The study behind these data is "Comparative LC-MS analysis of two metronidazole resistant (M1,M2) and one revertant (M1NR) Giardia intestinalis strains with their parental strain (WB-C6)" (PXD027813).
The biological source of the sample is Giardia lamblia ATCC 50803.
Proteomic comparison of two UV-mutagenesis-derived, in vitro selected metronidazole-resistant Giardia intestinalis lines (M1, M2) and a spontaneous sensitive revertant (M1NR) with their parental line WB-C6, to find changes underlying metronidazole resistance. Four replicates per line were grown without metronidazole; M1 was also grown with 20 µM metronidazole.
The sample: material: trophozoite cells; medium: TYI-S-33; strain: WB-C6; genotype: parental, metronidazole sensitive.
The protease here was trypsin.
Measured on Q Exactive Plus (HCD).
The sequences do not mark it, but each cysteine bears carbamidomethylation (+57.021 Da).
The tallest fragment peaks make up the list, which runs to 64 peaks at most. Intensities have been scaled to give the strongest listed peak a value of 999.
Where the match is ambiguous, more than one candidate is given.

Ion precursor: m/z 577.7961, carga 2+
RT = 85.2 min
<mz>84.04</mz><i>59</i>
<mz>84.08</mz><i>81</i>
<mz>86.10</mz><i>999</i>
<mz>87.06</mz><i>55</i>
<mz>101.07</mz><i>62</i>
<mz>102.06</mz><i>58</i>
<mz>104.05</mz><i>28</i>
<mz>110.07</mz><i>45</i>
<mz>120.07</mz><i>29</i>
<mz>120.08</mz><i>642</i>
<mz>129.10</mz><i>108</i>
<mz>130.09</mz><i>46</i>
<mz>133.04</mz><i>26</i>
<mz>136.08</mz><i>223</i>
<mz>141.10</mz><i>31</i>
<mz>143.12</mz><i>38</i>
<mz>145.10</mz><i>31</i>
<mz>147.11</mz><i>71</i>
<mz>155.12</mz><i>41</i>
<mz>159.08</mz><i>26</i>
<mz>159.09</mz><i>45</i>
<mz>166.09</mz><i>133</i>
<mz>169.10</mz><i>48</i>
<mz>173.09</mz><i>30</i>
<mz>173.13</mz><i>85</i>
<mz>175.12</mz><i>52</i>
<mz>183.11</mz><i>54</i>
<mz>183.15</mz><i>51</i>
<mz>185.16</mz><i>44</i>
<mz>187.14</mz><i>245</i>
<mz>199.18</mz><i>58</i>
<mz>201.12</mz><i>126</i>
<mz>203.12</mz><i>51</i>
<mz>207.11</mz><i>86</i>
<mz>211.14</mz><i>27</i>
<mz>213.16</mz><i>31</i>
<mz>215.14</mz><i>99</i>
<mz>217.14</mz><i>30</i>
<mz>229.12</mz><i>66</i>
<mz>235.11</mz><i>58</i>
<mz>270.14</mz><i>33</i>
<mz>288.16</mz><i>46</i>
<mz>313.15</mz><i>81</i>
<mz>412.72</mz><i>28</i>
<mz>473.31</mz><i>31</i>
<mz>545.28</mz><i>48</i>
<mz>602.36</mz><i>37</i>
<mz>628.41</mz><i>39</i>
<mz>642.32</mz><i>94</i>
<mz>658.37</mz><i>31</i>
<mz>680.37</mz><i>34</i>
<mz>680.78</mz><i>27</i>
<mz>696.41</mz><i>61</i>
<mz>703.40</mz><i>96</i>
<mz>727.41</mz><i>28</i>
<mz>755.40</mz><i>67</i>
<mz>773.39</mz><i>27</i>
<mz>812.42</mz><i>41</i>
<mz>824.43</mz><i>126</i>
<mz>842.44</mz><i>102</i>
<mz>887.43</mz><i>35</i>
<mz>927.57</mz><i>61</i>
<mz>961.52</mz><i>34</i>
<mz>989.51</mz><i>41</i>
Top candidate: RPDSSVISFF (prob. 0.55)
Annotation: 86.10 (immonium L/I), 120.08 (immonium F), 166.09 (y1), 824.43 (b8-H2O), 201.12 (internal-IS), 842.44 (b8), 642.32 (b6), 207.11 (internal-SF-CO), 173.13 (internal-IS-CO), 313.15 (y2), 755.40 (b7), 235.11 (internal-SF), 183.11 (internal-IS-H2O), 185.16 (internal-VI-CO), 989.51 (b9), 213.16 (internal-VI), 412.72 (b8-H2O 2+), 727.41 (a7)